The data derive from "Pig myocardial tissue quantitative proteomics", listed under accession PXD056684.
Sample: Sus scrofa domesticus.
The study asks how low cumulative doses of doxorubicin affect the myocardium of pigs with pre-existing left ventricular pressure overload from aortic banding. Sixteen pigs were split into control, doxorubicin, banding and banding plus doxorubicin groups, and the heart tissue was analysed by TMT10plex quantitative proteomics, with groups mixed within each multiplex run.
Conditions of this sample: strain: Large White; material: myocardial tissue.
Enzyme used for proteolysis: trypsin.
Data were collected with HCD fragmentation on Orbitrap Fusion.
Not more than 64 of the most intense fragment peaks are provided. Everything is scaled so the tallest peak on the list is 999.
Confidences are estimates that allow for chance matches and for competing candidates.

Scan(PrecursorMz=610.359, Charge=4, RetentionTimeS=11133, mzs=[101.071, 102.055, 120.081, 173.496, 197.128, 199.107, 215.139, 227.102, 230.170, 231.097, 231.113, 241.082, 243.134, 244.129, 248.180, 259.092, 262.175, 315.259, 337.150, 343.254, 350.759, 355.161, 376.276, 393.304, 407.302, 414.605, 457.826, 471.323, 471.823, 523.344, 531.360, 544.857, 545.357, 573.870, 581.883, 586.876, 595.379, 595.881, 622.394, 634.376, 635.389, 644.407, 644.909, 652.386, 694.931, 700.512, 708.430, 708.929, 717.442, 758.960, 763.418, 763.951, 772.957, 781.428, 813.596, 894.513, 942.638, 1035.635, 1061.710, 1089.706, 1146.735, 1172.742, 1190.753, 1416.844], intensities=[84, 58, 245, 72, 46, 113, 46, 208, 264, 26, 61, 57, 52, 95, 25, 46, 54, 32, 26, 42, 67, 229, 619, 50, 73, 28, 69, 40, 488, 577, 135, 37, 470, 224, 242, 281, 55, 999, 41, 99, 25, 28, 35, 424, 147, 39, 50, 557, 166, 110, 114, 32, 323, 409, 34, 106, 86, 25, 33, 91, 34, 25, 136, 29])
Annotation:
- y_1, 376.276
- y_2, 523.344
- y_2++, 262.175
- y_3, 652.386
- y_4, 781.428
- y_5, 894.513
- b_1, 343.254
- b_2, 700.512
- b_2++, 350.759
- b_3, 813.596
- b_3++, 407.302
- b_4, 942.638
- b_4++, 471.823
- b_5, 1089.706
- b_5++, 545.357
- b_6, 1190.753
- b_6++, 595.881
- b_7++, 644.407
- b_8, 1416.844
- b_8++, 708.929
- b_9++, 772.957
- y_3-H2O, 634.376
- y_4-H2O, 763.418
- b_6-H2O, 1172.742
- b_6-H2O++, 586.876
- b_9-H2O++, 763.951
- a_1, 315.259
- a_5, 1061.710
- internal-TP, 199.107
- internal-IE-CO, 215.139
- internal-PE, 227.102
- internal-EE-CO, 231.097
- internal-EE-H2O, 241.082
- internal-IE, 243.134
- internal-EE, 259.092
- internal-PEQ-H2O, 337.150
- internal-PEQ, 355.161
- imm. Q, 101.071
- imm. E, 102.055
- imm. F, 120.081
- tag ion, 230.170
- b_7++ M+1, 644.909
Top hit: (tmt)-IK(tmt)IEFTPEQIEEFK(tmt)
Conf.: firm
Formula: C106[13C]12H187N20[15N]3O31 | Theoretical neutral mass: 2437.4077 Da | Intensity explained: 81% | Precursor neutral mass: 2437.407 Da | Order not fixed by the main ion series: none